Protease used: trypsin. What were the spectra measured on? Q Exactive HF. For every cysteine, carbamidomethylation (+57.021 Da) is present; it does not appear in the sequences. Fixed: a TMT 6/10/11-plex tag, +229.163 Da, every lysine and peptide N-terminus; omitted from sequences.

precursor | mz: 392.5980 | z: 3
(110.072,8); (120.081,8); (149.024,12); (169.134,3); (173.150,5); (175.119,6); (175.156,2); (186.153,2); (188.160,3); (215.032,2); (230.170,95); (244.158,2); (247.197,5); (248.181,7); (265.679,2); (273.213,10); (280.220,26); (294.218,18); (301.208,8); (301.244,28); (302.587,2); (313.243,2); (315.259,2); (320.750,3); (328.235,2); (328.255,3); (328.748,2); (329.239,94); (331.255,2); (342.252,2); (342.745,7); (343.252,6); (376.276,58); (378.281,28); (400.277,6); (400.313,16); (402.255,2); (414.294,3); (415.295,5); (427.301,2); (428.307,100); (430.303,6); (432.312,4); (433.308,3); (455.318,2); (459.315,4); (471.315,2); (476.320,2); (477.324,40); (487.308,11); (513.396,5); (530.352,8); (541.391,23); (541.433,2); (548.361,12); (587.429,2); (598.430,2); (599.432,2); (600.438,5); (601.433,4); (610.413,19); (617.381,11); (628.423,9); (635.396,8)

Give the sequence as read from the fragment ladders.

The neutral mass calculated from the precursor m/z 392.5980 and charge 3+ is 1174.772 Da.

The y ions, taken from the C-terminus, build up from water plus a proton (19.018):
y1 376.276: +357.258 = K(+229.16)
y2 477.324: +101.048 = T
y3 548.361: +71.037 = A
y4 635.396: +87.035 = S
End of the y ladder to MH+: 540.38 = a gap, not read here

Here is the b series, read from the N-terminus and starting from a proton (1.007):
b1 329.239: +328.232 = V with the terminal +229.16
b2 428.307: +99.068 = V
b3 541.391: +113.084 = L/I
b4 628.423: +87.032 = S
Step from the last b ion to MH+ less water: 529.35 = a gap, not read here

The matching peptide is VVISATK; 1174.769 Da is its calculated mass. Telling L from I takes more than these masses.

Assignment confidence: 99%
Matched peaks:
tag ion: 230.170
y3-H2O^2: 265.679
a1: 301.244
b1: 329.239
y1: 376.276
a2: 400.313
b2: 428.307
y2-H2O: 459.315
y2: 477.324
a3: 513.396
y3-H2O: 530.352
b3: 541.391
y3: 548.361
b4-H2O: 610.413
y4-H2O: 617.381
b4: 628.423
y4: 635.396